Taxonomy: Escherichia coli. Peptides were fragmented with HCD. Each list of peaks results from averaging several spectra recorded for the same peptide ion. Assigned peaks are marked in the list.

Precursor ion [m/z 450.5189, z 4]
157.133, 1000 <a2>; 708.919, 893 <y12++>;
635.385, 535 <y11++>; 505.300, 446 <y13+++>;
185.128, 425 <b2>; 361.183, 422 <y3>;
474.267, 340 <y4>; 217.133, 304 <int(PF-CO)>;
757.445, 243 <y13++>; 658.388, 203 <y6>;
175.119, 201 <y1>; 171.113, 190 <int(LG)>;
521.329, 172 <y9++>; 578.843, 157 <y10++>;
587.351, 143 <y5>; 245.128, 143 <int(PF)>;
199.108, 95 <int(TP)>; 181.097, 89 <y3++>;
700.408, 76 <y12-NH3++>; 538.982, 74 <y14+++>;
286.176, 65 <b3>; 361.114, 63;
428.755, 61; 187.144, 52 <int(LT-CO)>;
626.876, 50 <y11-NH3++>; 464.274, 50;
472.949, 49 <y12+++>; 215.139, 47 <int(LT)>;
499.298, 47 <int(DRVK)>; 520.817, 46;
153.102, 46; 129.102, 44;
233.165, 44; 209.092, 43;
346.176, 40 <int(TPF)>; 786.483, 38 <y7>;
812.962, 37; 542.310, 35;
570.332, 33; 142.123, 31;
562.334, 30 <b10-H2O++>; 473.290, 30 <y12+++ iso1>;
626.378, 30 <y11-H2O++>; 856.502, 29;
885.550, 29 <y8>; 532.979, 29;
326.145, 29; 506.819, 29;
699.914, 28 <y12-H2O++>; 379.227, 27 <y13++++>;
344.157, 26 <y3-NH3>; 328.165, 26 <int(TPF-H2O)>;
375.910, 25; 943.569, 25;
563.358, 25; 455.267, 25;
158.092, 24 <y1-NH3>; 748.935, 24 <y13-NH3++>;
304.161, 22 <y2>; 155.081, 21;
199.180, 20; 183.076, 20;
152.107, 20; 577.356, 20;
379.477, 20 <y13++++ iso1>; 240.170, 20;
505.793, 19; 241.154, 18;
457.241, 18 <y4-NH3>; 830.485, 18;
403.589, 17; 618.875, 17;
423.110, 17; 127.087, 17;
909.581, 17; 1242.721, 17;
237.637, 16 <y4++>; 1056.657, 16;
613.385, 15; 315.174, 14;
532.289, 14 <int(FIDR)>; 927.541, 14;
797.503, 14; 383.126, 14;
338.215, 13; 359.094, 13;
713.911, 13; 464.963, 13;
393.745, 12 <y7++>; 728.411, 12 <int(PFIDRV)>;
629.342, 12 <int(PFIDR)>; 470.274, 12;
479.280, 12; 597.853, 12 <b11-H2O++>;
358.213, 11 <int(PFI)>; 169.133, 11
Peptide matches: {"ALTPFIDRVKALLGER": "firm, 99%"}
Modifications: none
Intensity explained: 85%
Bonds covered: 14 of 15
Protein: Chaperone protein HtpG (htpG, P0A6Z3)
Protein positions: 507-522
Organism: Escherichia coli
Residues the ladder does not order: A1-L2